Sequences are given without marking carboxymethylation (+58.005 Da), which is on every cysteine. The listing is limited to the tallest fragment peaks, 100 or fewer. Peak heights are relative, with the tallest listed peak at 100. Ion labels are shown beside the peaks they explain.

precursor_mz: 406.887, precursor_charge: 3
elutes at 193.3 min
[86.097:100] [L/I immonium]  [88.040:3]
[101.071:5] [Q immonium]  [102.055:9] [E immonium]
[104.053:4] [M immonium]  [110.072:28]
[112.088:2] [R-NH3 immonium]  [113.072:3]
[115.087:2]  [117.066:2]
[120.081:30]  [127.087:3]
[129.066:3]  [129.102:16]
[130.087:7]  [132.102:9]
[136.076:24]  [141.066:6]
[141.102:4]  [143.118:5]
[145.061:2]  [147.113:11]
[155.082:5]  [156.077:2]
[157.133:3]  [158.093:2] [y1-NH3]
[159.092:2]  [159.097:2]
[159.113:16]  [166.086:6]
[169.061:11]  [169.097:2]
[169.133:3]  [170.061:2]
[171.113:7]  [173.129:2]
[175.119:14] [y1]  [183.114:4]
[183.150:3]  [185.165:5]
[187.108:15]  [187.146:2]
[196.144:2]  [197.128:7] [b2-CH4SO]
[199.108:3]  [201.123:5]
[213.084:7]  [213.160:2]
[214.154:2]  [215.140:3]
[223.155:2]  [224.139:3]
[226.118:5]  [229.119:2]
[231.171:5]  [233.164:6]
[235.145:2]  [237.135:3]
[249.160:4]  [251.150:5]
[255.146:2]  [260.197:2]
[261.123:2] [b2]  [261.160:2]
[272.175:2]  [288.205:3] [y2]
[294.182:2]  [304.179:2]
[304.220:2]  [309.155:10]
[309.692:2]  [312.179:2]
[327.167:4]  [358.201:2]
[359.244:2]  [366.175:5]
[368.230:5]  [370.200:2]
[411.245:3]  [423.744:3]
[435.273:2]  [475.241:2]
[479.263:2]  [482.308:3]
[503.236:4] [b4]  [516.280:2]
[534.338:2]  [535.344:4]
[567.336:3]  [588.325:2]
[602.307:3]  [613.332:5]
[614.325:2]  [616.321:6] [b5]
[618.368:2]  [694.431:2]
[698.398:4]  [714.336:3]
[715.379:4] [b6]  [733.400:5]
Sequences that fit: {"M(+15.99)LQNLVSEIR": "possible, 55%"}
Measured neutral mass: 1217.639 Da

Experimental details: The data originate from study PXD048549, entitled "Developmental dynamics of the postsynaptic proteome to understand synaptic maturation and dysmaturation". Species in the dataset: Callithrix jacchus and Mus musculus. Recorded for this sample: health: normal; time: adult; extract: postsynaptic density fraction. Protease for the digest: trypsin. Fragment spectra were generated by HCD and measured on Q Exactive HF-X.